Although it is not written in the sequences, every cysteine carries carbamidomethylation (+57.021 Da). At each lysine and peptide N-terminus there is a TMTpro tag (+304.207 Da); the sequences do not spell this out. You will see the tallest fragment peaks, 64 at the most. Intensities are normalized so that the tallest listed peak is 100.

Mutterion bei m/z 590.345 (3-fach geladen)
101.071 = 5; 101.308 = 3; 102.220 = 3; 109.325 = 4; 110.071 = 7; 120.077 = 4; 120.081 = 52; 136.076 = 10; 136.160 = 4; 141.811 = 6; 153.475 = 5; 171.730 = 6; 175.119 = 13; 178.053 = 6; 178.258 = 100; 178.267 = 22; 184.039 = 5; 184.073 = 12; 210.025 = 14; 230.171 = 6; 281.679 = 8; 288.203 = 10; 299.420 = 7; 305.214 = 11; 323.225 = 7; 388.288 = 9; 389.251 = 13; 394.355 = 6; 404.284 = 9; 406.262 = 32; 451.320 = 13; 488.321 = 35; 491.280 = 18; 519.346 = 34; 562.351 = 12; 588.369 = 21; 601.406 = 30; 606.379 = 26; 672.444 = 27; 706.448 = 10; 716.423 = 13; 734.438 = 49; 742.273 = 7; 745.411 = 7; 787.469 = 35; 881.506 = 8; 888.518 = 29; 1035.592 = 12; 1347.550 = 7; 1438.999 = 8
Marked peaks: y1+ +R at 175.119; y2+ +I at 288.203; y3+ +T at 389.251; y4+ +V at 488.321; y5+ +L at 601.406; y6+ +A at 672.444; y7+ +D at 787.469; y8+ +T at 888.518; y9+ +F at 1035.592; b1+ +T at 406.262; b2+ +L at 519.346; b3+ +S at 606.379; b4+ +Q at 734.438; b5+ +F at 881.506; b3-H2O+ at 588.369; b4-H2O+ at 716.423; a4+ at 706.448; immonium Q at 101.071; immonium F at 120.081; tag ion at 305.214
Possible peptides: {"TLSQFTDALVTIR": "99%"}
Modifications: only the fixed ones; Formula: C73[13C]7H134N18[15N]2O24; Bond coverage: 12 of 12; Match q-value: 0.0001; Residues whose order the peaks leave open: none

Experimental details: Sample: Mus musculus. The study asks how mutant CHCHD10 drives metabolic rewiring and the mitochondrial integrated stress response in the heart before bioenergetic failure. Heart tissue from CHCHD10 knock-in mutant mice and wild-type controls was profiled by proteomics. Recorded for this sample: material: heart. Digestion was done with trypsin. Run on Orbitrap Fusion Lumos, fragmented with HCD.